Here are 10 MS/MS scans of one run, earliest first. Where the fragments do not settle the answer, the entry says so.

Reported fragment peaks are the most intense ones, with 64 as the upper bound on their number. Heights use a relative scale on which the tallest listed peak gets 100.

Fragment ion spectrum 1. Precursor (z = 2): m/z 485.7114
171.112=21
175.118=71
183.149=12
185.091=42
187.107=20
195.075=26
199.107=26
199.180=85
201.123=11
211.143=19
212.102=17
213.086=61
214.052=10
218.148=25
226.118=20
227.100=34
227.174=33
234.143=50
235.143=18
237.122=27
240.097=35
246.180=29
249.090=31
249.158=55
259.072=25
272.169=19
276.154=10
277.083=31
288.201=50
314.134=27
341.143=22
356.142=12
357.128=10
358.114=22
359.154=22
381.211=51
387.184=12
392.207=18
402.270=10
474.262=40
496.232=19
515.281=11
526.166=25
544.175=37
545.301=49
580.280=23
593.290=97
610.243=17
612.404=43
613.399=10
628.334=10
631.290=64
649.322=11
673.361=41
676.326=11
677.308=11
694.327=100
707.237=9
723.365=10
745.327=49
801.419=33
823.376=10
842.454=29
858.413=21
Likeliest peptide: none found

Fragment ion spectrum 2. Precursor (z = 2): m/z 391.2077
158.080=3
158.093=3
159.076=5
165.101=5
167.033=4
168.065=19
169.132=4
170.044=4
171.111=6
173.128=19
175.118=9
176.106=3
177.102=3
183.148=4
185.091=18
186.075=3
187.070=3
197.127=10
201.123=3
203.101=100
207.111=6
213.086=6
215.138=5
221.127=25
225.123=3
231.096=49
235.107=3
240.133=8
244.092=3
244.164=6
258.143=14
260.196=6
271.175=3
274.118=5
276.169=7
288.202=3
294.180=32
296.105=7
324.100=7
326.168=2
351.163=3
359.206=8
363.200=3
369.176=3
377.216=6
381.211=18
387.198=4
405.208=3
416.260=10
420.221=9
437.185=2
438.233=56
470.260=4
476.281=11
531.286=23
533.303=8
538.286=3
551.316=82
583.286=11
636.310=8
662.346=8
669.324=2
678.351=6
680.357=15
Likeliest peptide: unassigned

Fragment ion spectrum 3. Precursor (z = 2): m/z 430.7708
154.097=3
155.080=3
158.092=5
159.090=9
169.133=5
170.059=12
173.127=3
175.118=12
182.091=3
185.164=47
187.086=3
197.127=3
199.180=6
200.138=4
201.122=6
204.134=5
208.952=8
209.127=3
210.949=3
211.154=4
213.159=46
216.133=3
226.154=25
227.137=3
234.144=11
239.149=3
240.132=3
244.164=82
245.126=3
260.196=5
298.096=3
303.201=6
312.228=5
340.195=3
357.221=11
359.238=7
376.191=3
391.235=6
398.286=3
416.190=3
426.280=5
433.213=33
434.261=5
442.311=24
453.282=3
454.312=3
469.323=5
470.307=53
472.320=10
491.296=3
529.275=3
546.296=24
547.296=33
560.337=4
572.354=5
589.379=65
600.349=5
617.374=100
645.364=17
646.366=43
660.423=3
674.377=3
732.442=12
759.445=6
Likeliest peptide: no confident match

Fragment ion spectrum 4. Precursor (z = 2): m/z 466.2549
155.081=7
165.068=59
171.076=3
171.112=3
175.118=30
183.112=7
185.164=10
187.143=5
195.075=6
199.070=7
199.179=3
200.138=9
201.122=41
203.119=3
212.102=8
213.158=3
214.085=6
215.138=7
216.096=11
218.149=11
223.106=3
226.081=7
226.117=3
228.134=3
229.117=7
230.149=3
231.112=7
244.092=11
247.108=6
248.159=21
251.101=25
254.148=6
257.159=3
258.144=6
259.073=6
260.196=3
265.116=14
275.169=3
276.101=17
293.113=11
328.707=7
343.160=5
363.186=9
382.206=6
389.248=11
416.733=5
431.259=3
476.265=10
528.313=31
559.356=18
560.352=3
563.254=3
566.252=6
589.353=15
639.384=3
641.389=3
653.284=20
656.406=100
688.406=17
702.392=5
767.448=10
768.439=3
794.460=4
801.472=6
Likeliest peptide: M[+15.9949]QPGITLR (uncertain, 50%)
Peak annotations: {"175.118": "y1", "212.102": "b2-CH4SO", "259.073": "b2-NH3", "276.101": "b2", "328.707": "y6++", "389.248": "y3", "559.356": "y5", "639.384": "y6-NH3", "656.406": "y6"}

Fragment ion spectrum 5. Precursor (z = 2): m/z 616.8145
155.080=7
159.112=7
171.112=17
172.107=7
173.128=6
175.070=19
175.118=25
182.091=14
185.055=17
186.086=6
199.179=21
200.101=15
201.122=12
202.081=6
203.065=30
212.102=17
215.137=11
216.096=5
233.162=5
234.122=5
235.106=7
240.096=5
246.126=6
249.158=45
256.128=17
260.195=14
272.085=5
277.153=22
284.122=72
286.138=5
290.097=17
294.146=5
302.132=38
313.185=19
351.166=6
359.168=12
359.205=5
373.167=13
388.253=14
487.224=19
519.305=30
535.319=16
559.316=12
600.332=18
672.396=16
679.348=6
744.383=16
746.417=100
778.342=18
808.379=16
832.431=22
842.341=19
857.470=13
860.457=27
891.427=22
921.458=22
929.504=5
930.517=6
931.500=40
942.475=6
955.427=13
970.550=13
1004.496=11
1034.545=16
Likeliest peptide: DSVANPNFQLK (probable, 90%)
Peak annotations: {"171.112": "internal VA", "175.070": "a2", "185.055": "b2-H2O", "186.086": "internal AN", "203.065": "b2", "212.102": "internal NP", "260.195": "y2", "284.122": "b3-H2O", "302.132": "b3", "359.168": "internal PNF", "373.167": "b4", "388.253": "y3", "487.224": "internal PNFQ", "535.319": "y4", "746.417": "y6", "860.457": "y7", "931.500": "y8", "955.427": "b9-H2O"}

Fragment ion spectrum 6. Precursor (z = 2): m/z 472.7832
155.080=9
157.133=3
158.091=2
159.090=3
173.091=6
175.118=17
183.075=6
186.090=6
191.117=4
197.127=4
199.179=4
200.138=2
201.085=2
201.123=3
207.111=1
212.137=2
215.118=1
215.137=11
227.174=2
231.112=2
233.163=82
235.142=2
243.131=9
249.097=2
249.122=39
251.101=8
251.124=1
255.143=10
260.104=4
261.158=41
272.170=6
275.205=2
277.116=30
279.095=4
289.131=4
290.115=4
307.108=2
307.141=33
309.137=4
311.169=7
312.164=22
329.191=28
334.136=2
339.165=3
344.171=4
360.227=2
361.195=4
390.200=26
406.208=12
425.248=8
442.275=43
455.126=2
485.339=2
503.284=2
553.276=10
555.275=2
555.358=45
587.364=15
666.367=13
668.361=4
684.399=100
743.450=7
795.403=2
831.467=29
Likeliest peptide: LFEIIGPR (uncertain, 50%); else LFEILGPR (uncertain, 50%)
Peak annotations (first sequence): {"155.080": "internal GP", "158.091": "y1-NH3", "175.118": "y1", "199.179": "internal II-CO", "215.137": "internal EI-CO", "227.174": "internal II", "233.163": "a2", "243.131": "internal EI", "249.122": "internal FE-CO", "255.143": "y2-NH3", "261.158": "b2", "272.170": "y2", "277.116": "internal FE", "312.164": "y3-NH3", "329.191": "y3", "390.200": "b3", "425.248": "y4-NH3", "442.275": "y4", "503.284": "b4", "555.358": "y5", "684.399": "y6", "831.467": "y7"}

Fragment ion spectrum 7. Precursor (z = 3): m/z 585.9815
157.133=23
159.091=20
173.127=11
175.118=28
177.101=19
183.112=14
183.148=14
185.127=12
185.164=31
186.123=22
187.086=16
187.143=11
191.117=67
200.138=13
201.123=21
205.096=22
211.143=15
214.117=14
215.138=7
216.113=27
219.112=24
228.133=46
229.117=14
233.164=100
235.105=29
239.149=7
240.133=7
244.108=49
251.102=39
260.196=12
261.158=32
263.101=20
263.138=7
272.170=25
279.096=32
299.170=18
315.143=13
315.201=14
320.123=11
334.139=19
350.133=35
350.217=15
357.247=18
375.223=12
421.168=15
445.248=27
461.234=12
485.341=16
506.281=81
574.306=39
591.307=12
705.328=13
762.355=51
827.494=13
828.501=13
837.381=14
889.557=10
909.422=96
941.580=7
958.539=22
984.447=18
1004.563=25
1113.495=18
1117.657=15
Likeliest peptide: AFDYAAIDYLQKPIK (probable, 85%)
Peak annotations: {"191.117": "a2", "219.112": "b2", "260.196": "y2", "334.139": "b3", "357.247": "y3", "485.341": "y4", "889.557": "y7", "1004.563": "y8", "1117.657": "y9"}

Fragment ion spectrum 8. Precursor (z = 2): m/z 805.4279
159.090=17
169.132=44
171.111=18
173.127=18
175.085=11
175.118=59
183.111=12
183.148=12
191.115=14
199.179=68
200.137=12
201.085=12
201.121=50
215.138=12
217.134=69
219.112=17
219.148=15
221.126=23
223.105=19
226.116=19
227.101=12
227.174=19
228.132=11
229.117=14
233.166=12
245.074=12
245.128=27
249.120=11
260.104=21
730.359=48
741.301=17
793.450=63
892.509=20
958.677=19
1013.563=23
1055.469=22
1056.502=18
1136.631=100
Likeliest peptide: unidentified

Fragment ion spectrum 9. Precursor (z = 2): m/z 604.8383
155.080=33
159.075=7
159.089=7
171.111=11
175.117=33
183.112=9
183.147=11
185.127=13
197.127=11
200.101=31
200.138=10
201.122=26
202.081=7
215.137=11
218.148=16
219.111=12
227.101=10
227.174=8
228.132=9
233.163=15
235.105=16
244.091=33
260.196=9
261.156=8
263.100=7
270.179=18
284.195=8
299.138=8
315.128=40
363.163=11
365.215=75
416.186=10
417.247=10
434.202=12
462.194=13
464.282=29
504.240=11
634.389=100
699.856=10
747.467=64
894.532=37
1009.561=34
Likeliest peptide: no peptide assigned

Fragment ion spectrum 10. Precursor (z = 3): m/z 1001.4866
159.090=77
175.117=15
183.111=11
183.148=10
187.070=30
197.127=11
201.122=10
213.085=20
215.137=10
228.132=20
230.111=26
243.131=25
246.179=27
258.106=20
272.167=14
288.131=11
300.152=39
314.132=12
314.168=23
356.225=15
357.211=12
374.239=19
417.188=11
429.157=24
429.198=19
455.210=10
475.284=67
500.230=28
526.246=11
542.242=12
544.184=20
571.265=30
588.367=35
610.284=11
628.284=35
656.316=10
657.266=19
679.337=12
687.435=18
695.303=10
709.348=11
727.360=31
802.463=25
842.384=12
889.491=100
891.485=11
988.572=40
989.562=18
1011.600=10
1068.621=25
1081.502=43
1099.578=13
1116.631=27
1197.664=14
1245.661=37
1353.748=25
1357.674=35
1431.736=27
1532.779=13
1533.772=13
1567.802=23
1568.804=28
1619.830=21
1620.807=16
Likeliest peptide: no reliable match

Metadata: The proteins were cleaved with trypsin. Which instrument? Q Exactive.